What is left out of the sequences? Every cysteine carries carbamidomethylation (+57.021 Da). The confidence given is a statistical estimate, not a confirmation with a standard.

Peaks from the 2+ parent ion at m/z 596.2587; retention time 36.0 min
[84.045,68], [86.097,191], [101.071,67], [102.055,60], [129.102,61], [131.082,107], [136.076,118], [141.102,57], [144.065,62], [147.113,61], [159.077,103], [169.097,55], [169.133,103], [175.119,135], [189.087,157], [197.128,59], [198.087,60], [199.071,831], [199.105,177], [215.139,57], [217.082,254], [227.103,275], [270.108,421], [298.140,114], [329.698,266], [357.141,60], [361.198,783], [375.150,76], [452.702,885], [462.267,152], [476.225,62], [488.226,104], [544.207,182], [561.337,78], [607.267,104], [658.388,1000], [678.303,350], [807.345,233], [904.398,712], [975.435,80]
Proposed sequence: DTAPEAMDWR
Estimated probability: 0.99
Mods: none | Monoisotopic mass: 1190.5026 Da | Mass error: +0.2 ppm | Intensity explained: 67% | Cleavages seen: 8 of 9 | From protein: Uncharacterized protein (PSYICH_LOCUS10087, A0A9P0GHP2) | Order taken from the database: D1-T2
Annotation: 452.702 is y7(2+), 199.071 is b2-18, 361.198 is y2, 904.398 is y7, 270.108 is b3-18, 678.303 is y5, 227.103 is int. PE, 217.082 is b2, 807.345 is y6, 544.207 is int. PEAMD, 189.087 is a2, 175.119 is y1, 298.140 is int. APE, 607.267 is y4, 488.226 is y8(2+), 975.435 is y8, 84.045 is imm(E-18), 476.225 is y3, 102.055 is imm(E), 141.102 is int. AP-28, 169.097 is int. AP

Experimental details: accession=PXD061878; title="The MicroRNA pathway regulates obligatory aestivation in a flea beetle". Sample from Psylliodes chrysocephalus. The study asks whether the microRNA pathway regulates obligatory summer dormancy (aestivation) in the cabbage stem flea beetle. Female adults fed dsRNA against Dicer-1 and Drosha, or control dsRNA against GFP, were sampled before aestivation (5 days) and during aestivation (15 days), with controls also at 30 days. Whole-body proteomes were compared by label-free quantification. Peptides were generated by digestion with trypsin. The instrument was Q Exactive, and the fragmentation method was HCD.